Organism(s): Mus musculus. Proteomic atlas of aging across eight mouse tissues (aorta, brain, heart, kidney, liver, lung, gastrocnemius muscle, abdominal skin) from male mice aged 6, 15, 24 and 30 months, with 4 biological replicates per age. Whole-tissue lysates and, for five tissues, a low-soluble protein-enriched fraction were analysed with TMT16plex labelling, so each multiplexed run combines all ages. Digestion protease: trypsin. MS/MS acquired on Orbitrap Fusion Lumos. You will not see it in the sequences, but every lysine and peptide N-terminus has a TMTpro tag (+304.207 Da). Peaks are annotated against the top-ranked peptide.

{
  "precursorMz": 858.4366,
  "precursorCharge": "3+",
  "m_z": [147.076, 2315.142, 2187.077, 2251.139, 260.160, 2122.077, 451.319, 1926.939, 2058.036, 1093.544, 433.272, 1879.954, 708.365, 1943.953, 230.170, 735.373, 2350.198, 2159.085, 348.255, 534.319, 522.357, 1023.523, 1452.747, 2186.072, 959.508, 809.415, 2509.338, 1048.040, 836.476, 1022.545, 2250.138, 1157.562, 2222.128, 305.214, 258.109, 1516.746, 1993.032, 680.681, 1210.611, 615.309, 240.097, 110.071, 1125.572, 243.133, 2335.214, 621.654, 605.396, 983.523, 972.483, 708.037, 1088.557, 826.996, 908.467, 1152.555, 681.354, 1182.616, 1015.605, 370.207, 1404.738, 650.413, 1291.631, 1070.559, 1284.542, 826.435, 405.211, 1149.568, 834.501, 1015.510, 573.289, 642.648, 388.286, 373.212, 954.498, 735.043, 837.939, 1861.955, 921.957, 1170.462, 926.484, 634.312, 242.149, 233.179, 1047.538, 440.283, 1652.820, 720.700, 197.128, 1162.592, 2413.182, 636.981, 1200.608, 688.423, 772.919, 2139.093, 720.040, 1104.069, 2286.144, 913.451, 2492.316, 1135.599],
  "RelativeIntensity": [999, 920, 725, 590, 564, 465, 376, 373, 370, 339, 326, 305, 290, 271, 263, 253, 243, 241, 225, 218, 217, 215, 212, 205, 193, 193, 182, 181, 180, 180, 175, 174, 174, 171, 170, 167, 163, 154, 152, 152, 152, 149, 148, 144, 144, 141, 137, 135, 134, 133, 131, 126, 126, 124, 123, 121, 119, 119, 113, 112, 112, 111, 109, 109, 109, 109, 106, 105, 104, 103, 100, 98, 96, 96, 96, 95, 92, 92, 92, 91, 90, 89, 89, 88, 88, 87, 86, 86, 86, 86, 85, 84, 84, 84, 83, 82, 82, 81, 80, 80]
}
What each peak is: {"147.076": "y1", "260.160": "y2", "433.272": "b1", "534.319": "b2", "681.354": "b3", "809.415": "b4", "1152.555": "b7", "1516.746": "b10", "921.957": "b13++", "1943.953": "b14", "972.483": "b14++", "2186.072": "b16", "1093.544": "b16++", "1157.562": "b17++", "242.149": "y2-H2O", "243.133": "y2-NH3", "370.207": "y3-H2O", "959.508": "b6-CH4SO", "1088.557": "b7-CH4SO", "1452.747": "b10-CH4SO", "913.451": "b13-NH3++", "1879.954": "b14-CH4SO", "1926.939": "b14-NH3", "1993.032": "b15-CH4SO", "2122.077": "b16-CH4SO", "2250.138": "b17-CH4SO", "110.071": "imm(H)", "305.214": "intact tag"}
Peptide: QTM[+15.9949]QVDEHARPQTTLEQLQ
Match probability: 0.99
Elemental formula: C101[13C]7H178N30[15N]2O38S
Theoretical neutral mass: 2572.2876 Da
Error: +0.1 ppm
Peptide ends: one end was not made by the enzyme